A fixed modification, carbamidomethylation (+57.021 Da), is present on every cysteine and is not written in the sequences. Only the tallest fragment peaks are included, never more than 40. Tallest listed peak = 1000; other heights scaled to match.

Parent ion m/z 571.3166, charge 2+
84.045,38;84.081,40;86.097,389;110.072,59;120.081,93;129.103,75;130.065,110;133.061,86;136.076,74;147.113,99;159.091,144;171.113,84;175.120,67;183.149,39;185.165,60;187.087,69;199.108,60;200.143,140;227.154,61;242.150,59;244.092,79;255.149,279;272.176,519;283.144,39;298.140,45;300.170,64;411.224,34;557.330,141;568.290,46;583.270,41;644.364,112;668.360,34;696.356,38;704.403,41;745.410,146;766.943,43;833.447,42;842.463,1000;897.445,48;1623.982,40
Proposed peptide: WLPTSPEALK (prob. 99%)
PTMs: none; Theoretical neutral mass: 1140.6179 Da; Share of listed intensity explained: 65%; Protein: Major facilitator superfamily (MFS) profile domain-containing protein (SMACR_08346, A0A8S8ZNA1); Residues: 275-284; Taxon: Sordaria macrospora; Precursor neutral mass: 1140.619 Da
Peak labels:
- 147.113: y1
- 557.330: y5
- 644.364: y6
- 745.410: y7
- 842.463: y8
- 300.170: b2
- 129.103: y1-H2O
- 272.176: a2
- 171.113: internal-PT-CO
- 199.108: internal-PT
- 298.140: internal-PEA
- 411.224: internal-PEAL
- 583.270: internal-PTSPEA
- 84.045: immonium E-H2O
- 84.081: immonium K-NH3
- 86.097: immonium L/I
- 159.091: immonium W

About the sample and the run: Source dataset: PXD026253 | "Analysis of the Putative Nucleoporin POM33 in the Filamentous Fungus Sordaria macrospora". The sample analysed here came from Sordaria macrospora. Proteolysis was carried out with trypsin. Measured on Q Exactive HF. Multiply charged fragments may be listed at their singly charged m/z, since the data were charge-deconvoluted.